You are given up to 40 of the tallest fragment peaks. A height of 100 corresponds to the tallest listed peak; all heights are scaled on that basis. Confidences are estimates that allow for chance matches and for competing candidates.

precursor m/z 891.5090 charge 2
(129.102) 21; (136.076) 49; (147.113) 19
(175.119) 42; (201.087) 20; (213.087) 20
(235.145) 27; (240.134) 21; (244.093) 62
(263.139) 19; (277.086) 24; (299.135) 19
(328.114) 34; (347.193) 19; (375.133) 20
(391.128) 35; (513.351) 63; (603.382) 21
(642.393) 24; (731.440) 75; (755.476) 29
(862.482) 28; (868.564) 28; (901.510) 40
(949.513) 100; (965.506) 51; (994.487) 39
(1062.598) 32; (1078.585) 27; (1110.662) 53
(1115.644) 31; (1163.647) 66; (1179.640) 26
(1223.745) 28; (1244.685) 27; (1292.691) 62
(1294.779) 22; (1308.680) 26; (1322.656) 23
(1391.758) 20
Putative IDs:
1. ASVETALNQLLEPIRK (confidence 99%)
Mods: none | Chemical formula: C78H136N22O25 | Monoisotopic mass: 1781.0047 Da | Error: -0.7 ppm | Share of listed intensity explained: 22% | Bonds covered: 8 of 15 | Protein: Tyrosine--tRNA ligase (yars1, A0A8C4F954) | Taxon: Dicentrarchus labrax | Order taken from the database: A1-T5, N8-Q9, P13-R15
Assignments: 129.102 y_1-H2O | 147.113 y_1 | 240.134 b_3-H2O | 513.351 y_4 | 642.393 y_5 | 755.476 y_6 | 868.564 y_7 | 1110.662 y_9 | 1223.745 y_10 | 1294.779 y_11
Likely co-fragmented peptide: DDPMTNLNTAFDVAEK/2 at m/z 890.91, with 328.114 b_3 | 347.193 y_3 | 994.487 y_9 | 1322.656 y_12

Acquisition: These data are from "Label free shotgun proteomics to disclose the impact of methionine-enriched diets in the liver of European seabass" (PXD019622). In terms of species, the sample is from Dicentrarchus labrax. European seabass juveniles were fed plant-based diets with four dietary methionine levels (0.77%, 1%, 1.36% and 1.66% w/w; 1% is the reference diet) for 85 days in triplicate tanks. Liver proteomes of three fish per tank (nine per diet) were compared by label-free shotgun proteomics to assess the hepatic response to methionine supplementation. Conditions of this sample: material: liver; time: 85 days of feeding. Proteins were digested with trypsin. Source instrument: Q Exactive.